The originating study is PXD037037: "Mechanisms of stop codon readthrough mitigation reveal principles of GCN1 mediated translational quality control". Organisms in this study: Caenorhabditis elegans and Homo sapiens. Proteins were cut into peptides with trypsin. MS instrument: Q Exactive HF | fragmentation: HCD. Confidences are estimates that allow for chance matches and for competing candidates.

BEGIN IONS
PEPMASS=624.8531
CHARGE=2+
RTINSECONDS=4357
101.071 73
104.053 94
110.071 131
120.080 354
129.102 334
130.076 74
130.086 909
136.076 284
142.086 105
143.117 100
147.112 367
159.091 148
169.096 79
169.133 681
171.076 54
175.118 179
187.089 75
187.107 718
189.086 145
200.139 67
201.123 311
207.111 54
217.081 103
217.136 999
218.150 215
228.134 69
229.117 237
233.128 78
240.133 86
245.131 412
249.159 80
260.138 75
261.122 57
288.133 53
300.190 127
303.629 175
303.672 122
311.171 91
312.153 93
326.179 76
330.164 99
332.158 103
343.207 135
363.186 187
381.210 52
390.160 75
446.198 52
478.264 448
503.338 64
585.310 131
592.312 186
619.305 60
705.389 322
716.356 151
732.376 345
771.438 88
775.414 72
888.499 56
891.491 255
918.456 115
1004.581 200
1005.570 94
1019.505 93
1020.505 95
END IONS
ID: IMLK(cm)LNPYAK (prob. 0.75) / another sequence or form (prob. 0.25)
Observed mass: 1247.692 Da
Annotated peaks: a(2) = 217.136 | y(1)-NH3 = 130.086 | y(4) = 478.264 | b(2) = 245.131 | y(1) = 147.112 | y(1)-H2O = 129.102 | y(6) = 705.389 | y(2)-NH3 = 201.123 | Y immonium = 136.076 | y(7) = 891.491 | y(2) = 218.150 | y(8) = 1004.581 | y(5) = 592.312 | internal LK(cm) = 300.190 | internal PYA = 332.158 | M immonium = 104.053 | b(6) = 771.438 | internal PY-CO = 233.128 | internal LN = 228.134 | y(2)-H2O = 200.139 | internal PY = 261.122 | y(3) = 381.210